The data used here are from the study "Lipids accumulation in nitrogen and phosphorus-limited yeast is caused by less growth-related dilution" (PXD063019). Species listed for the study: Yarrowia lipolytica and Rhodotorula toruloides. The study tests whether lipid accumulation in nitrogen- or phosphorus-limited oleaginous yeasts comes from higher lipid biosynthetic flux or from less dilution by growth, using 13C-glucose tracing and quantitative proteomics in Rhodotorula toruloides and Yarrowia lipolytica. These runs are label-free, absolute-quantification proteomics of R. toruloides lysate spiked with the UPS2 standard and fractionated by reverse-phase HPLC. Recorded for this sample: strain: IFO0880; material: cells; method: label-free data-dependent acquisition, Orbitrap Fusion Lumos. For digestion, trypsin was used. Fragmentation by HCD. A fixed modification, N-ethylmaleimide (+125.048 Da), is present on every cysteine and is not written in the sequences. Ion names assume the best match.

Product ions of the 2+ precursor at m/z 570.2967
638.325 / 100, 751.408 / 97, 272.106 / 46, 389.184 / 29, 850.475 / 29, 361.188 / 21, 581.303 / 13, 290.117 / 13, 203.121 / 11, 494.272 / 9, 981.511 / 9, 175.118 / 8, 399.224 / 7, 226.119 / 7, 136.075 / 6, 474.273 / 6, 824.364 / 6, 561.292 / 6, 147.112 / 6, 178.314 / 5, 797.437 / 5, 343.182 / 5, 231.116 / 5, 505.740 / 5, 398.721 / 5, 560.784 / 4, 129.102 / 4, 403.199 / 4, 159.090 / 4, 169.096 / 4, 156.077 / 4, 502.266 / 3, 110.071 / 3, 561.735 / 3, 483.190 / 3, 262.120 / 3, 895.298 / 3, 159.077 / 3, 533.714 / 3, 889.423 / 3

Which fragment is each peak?
imm Y (136.08), b2 (159.08), y1 (175.12), internal MV-28 (203.12), internal MV (231.12), a3 (262.12), b3-18 (272.11), b3 (290.12), a4 (361.19), b4 (389.18), a5 (474.27), y4 (494.27), b5 (502.27), precursor-18^2 (561.29), y5 (581.30), y6 (638.33), y7 (751.41), y8 (850.48), y9 (981.51)

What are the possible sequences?
GTMVLGSGVYR (confidence 99%)

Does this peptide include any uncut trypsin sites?
No, none.

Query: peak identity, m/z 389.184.
The m/z 389.184 peak is b4, meaning the first 4 residues (GTMV), charge 1+.